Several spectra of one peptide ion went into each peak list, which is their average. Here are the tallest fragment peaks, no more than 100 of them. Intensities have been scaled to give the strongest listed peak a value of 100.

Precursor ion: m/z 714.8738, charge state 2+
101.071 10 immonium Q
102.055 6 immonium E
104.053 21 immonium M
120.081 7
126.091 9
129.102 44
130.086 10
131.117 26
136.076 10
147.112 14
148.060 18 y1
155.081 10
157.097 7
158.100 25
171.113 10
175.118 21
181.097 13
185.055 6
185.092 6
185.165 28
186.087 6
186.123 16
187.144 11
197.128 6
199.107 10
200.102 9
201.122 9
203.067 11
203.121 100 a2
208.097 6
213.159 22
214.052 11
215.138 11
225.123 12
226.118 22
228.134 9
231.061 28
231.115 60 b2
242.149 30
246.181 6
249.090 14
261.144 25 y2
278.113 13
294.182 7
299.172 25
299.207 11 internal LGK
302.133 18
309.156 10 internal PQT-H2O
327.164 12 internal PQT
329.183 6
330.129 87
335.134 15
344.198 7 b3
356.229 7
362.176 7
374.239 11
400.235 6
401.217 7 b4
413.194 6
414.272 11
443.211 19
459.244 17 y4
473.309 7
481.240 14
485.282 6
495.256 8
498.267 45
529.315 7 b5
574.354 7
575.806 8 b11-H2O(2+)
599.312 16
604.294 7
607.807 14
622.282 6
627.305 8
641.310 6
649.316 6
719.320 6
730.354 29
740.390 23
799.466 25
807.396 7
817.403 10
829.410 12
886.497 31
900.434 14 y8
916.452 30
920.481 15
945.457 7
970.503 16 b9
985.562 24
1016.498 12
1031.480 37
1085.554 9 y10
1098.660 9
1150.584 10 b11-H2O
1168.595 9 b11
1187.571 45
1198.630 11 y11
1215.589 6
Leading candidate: MVLGKPQTDPTLE [confident, 99%]
Mods: none
Molecular formula: C62H105N15O21S
Monoisotopic mass: 1427.7330 Da
Bonds covered: 7 of 12
Residues whose order the peaks leave open: M1-V2, P6-D9, P10-T11

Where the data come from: Derived from Escherichia coli. Frag. method: HCD.